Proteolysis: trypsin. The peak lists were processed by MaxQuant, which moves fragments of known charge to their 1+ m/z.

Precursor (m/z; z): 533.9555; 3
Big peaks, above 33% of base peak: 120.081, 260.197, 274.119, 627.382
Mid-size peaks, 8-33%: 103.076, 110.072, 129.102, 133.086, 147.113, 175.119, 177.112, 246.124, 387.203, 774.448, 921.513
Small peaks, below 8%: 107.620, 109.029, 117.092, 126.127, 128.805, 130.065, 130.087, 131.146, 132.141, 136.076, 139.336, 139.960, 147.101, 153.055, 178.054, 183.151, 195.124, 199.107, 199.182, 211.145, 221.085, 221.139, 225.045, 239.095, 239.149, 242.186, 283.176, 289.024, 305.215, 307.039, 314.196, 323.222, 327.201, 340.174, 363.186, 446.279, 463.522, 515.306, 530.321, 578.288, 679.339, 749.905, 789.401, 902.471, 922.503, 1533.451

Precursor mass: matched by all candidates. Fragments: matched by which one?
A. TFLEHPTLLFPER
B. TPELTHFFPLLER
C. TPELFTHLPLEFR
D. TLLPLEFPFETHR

Choice B, TPELTHFFPLLER. Matched b and y ions per candidate: 4 for A, 9 for B, 4 for C and 2 for D.

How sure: confident
Annotated peaks: 120.081 -> immonium F | 627.382 -> y5 | 774.448 -> y6 | 175.119 -> y1 | 110.072 -> immonium H | 921.513 -> y7 | 199.107 -> b2 | 578.288 -> int PELTH | 679.339 -> b6 | 340.174 -> b6^2+ | 749.905 -> y12^2+ | 314.196 -> y5^2+